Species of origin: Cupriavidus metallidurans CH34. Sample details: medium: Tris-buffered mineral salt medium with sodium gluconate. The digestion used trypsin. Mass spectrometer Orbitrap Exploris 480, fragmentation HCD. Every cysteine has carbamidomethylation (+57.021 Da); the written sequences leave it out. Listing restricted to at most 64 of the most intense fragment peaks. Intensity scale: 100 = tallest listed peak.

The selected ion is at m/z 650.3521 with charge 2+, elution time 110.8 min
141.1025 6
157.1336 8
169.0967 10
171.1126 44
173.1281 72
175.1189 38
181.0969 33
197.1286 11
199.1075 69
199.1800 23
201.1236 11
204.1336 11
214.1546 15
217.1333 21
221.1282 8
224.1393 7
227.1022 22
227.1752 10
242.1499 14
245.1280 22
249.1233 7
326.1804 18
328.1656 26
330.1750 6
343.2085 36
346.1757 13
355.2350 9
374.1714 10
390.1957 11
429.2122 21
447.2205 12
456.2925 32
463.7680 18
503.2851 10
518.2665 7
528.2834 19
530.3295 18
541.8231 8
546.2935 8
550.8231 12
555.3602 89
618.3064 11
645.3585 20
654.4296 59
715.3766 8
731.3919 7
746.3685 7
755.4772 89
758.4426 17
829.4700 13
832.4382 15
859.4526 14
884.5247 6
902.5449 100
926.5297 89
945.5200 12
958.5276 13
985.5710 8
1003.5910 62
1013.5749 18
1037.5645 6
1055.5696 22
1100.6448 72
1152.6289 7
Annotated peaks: 175.1189 y1, 530.3295 y4, 645.3585 y5, 758.4426 y6, 829.4700 y7, 926.5297 y8, 463.7680 y8++, 1055.5696 y9, 528.2834 y9++, 1152.6289 y10, 245.1280 b2, 374.1714 b3, 1037.5645 y9-H2O, 217.1333 a2, 346.1757 a3
Call: FPEPALDLIER
P(correct): 99%
Mass error: +2.0 ppm; Share of listed intensity explained: 22%; Bond coverage: 8 of 10; Species: Cupriavidus metallidurans; Observed mass: 1298.690 Da; Order not fixed by the main ion series: L8-E10